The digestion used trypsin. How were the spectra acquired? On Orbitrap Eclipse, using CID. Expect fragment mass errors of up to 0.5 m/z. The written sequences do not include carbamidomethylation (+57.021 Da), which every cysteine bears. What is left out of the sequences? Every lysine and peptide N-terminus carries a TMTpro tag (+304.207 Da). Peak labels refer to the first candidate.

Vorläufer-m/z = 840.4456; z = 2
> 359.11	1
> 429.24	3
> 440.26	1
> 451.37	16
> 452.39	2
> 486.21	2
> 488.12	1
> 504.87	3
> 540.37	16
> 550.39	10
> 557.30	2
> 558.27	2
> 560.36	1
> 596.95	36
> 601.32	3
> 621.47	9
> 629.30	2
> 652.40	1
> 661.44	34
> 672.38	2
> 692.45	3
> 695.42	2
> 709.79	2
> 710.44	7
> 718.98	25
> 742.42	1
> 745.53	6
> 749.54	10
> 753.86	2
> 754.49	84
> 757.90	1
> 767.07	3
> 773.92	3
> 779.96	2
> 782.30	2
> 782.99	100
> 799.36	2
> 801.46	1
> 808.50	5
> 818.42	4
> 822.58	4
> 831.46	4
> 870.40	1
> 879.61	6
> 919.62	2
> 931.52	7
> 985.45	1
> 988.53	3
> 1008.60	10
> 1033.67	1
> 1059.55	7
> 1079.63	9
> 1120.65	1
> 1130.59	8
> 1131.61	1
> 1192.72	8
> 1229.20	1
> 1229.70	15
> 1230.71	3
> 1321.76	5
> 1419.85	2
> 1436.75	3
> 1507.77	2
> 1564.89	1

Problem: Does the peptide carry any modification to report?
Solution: None to report.

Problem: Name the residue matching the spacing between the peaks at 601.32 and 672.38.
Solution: gap=71.06; residue=alanine (A); residue mass=71.04

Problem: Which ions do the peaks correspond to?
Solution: 601.32 is y6, 672.38 is y7 +A, 695.42 is b4, 808.50 is b5 +L, 879.61 is b6 +A, 1008.60 is b7 +E, 1079.63 is b8 +A, 1192.72 is b9 +L, 1321.76 is b10 +E, 1436.75 is b11 +D, 1507.77 is b12 +A, 1564.89 is b13 +G, 831.46 is parent-H2O^2

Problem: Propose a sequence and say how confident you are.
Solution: {"FATALAEALEDAGP": "very strong, 99%"}